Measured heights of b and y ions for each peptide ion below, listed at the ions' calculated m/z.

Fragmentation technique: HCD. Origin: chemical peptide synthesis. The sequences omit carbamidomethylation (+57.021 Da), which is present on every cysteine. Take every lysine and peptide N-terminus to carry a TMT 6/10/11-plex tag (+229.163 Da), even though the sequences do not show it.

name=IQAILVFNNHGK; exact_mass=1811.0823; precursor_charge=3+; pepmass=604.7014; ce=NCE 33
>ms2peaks
285.682=468 [y3(2+)] | 342.703=192 [y4(2+)] | 343.254=106 [b1] | 376.276=170 [y1] | 399.725=192 [y5(2+)] | 433.297=1000 [y2] | 471.313=64 [b2] | 473.259=255 [y6(2+)] |
522.793=85 [y7(2+)] | 542.350=234 [b3] | 570.356=362 [y3] | 579.335=43 [y8(2+)] | 655.434=489 [b4] | 671.396=21 [y10(2+)] | 684.399=170 [y4] | 690.404=128 [b10(2+)] |
718.914=43 [b11(2+)] | 735.425=64 [y11(2+)] | 768.518=553 [b5] | 798.442=192 [y5] | 867.586=383 [b6] | 945.510=106 [y6] | 1014.655=85 [b7] | 1044.579=43 [y7] |
1128.698=64 [b8] | 1242.741=85 [b9]

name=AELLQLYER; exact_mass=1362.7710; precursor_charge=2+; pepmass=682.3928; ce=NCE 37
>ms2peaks
175.119=840 [y1] | 301.207=230 [b1] | 304.162=90 [y2] | 430.250=460 [b2] | 467.225=110 [y3] | 543.334=700 [b3] | 580.309=100 [y4] | 656.418=680 [b4] |
708.367=120 [y5] | 784.477=1000 [b5] | 821.452=170 [y6] | 897.561=440 [b6] | 934.536=310 [y7] | 1060.624=110 [b7] | 1063.578=240 [y8] | 1189.667=200 [b8]

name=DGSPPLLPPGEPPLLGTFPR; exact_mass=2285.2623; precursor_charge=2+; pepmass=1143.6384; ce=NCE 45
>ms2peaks
175.119=160 [y1] | 272.172=210 [y2] | 345.197=700 [b1] | 402.219=570 [b2] | 419.240=130 [y3] | 489.251=1000 [b3] | 520.288=40 [y4] | 577.309=100 [y5] |
586.303=180 [b4] | 592.327=10 [y11(2+)] | 683.356=100 [b5] | 689.380=20 [y13(2+)] | 690.393=70 [y6] | 796.440=210 [b6] | 803.477=20 [y7] | 900.530=60 [y8] |
909.524=60 [b7] | 997.583=490 [y9] | 1126.625=10 [y10] | 1183.647=40 [y11] | 1280.700=70 [y12] | 1377.753=140 [y13] | 1490.837=10 [y14] | 1603.921=10 [y15] |
1700.973=20 [y16]

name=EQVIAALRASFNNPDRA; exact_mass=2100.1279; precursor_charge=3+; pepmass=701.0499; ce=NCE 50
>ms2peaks
246.156=610 [y2] | 359.213=430 [b1] | 361.183=10 [y3] | 458.236=130 [y4] | 487.271=1000 [b2] | 555.845=30 [b8(2+)] | 572.279=60 [y5] | 586.340=800 [b3] |
686.322=40 [y6] | 699.424=310 [b4] | 708.414=20 [b11(2+)] | 765.435=30 [b12(2+)] | 770.461=240 [b5] | 833.390=30 [y7] | 841.498=150 [b6] | 920.422=90 [y8] |
954.582=30 [b7] | 991.459=40 [y9]

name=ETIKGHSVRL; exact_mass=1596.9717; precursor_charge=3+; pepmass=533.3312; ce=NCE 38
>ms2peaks
132.102=91 [y1] | 288.203=148 [y2] | 359.213=500 [b1] | 387.271=80 [y3] | 460.260=205 [b2] | 465.805=409 [b4(2+)] | 474.303=182 [y4] | 494.316=659 [b5(2+)] |
513.325=375 [y7(2+)] | 562.845=1000 [b6(2+)] | 569.867=159 [y8(2+)] | 573.345=91 [b3] | 606.361=841 [b7(2+)] | 611.362=182 [y5] | 620.390=705 [y9(2+)] | 655.895=750 [b8(2+)] |
668.384=307 [y6]

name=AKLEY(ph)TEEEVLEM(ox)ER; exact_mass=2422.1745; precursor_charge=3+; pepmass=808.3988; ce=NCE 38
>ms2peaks
175.119=540 [y1] | 301.207=190 [b1] | 304.162=110 [y2] | 329.736=310 [b2(2+)] | 386.278=220 [b3(2+)] | 450.800=650 [b4(2+)] | 451.197=80 [y3] | 572.314=190 [b5(2+)] |
580.240=60 [y4] | 622.838=120 [b6(2+)] | 687.360=370 [b7(2+)] | 693.324=80 [y5] | 751.881=530 [b8(2+)] | 792.392=90 [y6] | 816.402=1000 [b9(2+)] | 865.936=370 [b10(2+)] |
921.435=50 [y7] | 922.478=140 [b11(2+)] | 987.000=80 [b12(2+)] | 1125.039=60 [b14(2+)]

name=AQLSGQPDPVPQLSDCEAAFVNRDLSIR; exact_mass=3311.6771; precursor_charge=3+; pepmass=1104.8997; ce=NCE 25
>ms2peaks
175.119=20 [y1] | 488.319=102 [y4] | 542.350=20 [b3] | 629.382=20 [b4] | 631.354=41 [y11(2+)] | 775.891=184 [y13(2+)] | 814.462=102 [b6] | 1026.542=490 [b8] |
1046.018=82 [y18(2+)] | 1095.552=20 [y19(2+)] | 1144.079=1000 [y20(2+)] | 1222.663=61 [b10] | 1250.118=122 [y22(2+)] | 1342.658=20 [y24(2+)] | 1386.174=20 [y25(2+)] | 1413.190=82 [b24(2+)] |
1762.917=20 [b15]

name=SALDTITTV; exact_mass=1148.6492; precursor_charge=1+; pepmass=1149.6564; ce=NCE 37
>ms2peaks
219.134=10 [y2] | 317.202=250 [b1] | 388.239=410 [b2] | 501.323=190 [b3] | 616.350=1000 [b4] | 717.398=400 [b5] | 830.482=90 [b6] | 931.530=40 [b7]

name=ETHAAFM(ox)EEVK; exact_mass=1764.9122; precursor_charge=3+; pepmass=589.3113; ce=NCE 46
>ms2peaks
299.163=1000 [b3(2+)] | 334.682=440 [b4(2+)] | 359.213=170 [b1] | 370.200=220 [b5(2+)] | 376.276=310 [y1] | 443.735=20 [b6(2+)] | 460.260=330 [b2] | 475.344=170 [y2] |
597.319=190 [b3] | 604.387=70 [y3] | 668.357=90 [b4] | 733.429=60 [y4] | 739.394=40 [b5]

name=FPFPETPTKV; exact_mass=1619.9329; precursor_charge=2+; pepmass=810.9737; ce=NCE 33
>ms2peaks
377.239=1000 [b1] | 474.291=60 [b2] | 475.344=50 [y2] | 500.797=120 [y7(2+)] | 574.332=30 [y8(2+)] | 576.392=20 [y3] | 621.360=220 [b3] | 622.858=50 [y9(2+)] |
673.445=380 [y4] | 752.434=110 [b9(2+)] | 774.492=150 [y5] | 847.455=70 [b5] | 903.535=30 [y6] | 948.503=50 [b6] | 1000.588=410 [y7] | 1147.656=50 [y8] |
1244.709=480 [y9]

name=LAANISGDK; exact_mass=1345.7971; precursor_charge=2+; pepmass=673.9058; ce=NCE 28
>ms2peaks
343.254=490 [b1] | 376.276=1000 [y1] | 414.291=350 [b2] | 485.328=220 [b3] | 491.303=30 [y2] | 548.324=140 [y3] | 599.371=230 [b4] | 635.356=380 [y4] |
712.456=270 [b5] | 748.440=110 [y5] | 799.488=90 [b6] | 856.509=20 [b7] | 862.483=150 [y6] | 933.520=160 [y7] | 971.536=380 [b8] | 1004.557=250 [y8]